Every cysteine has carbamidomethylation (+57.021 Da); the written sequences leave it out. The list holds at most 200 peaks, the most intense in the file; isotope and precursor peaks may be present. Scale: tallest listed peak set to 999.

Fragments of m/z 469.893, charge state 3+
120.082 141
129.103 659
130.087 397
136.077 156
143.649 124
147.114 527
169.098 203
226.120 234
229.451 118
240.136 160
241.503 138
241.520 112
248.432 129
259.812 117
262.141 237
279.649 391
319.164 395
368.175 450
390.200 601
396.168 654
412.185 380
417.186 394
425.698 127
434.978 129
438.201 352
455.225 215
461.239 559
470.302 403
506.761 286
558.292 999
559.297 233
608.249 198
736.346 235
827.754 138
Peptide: [Glu->pyro-Glu]-EFHPDKNPAAGDK, medium
What each peak is:
120.082	imm F
129.103	y1-H2O
130.087	y1-NH3
147.114	y1
169.098	int(PA)
240.136	int(PAA)
262.141	y2
279.649	y6 2+
319.164	y3
368.175	a3
390.200	y4
396.168	b3
412.185	int(PAAGD)
417.186	b7-NH3 2+
425.698	b7 2+
455.225	int(PDKN)
461.239	y5
506.761	y10 2+
558.292	y6
559.297	y6 13C
608.249	b5
736.346	b6

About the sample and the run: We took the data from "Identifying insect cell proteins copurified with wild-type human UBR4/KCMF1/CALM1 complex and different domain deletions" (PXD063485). Taxonomy: Trichoplusia ni. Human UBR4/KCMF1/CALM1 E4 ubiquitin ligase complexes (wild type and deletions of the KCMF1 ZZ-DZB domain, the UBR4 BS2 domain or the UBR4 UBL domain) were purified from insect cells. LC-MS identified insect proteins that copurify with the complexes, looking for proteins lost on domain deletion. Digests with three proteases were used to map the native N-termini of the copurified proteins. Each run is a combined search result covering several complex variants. Sample details: strain: High Five cells; material: purified recombinant human UBR4/KCMF1/CALM1 complex with copurified insect proteins; extract: HisTrap affinity and size-exclusion purification. Enzyme used for proteolysis: trypsin. Note that the data were acquired on Orbitrap Exploris 480 with HCD fragmentation.